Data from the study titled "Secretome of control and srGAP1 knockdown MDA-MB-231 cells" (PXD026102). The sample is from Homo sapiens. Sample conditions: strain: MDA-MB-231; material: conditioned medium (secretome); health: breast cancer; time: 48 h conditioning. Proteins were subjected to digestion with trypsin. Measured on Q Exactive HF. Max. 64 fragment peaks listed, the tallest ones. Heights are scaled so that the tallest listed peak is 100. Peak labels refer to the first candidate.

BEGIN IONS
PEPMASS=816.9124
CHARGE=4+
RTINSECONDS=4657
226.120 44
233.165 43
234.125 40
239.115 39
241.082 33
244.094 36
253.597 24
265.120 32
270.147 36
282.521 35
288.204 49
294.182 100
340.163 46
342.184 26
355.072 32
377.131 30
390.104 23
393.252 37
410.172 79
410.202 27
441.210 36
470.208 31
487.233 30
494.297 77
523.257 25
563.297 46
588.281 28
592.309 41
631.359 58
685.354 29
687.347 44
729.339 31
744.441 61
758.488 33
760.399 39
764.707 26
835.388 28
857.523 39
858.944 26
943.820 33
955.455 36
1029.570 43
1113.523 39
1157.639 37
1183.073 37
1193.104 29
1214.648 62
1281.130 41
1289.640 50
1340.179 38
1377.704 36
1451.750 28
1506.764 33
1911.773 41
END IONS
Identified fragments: [(294.18, "y2"), (393.25, "y3"), (494.30, "y4"), (631.36, "y5"), (744.44, "y6"), (857.52, "y7"), (1029.57, "y8"), (1157.64, "y9"), (1214.65, "y10"), (1377.70, "y11"), (1506.76, "y12"), (1289.64, "y22^2"), (270.15, "b3"), (441.21, "b5"), (588.28, "b6"), (687.35, "b7"), (1281.13, "y22-NH3^2"), (226.12, "PAG internal"), (340.16, "PAGN internal"), (487.23, "PAGNF internal")]
Candidate peptides:
* TPAGNFVTLEEGKGDLEEYGQD(cam)LLHTVFK (85%)
* anything else (15%)
Mods: carbamidomethylation on D22
Explained intensity: 44%
Bond coverage: 15 of 28
Species: Homo sapiens
Precursor neutral mass: 3263.620 Da
Stretches of unproven order: T1-A3, G4-N5, T8-E17, F28-K29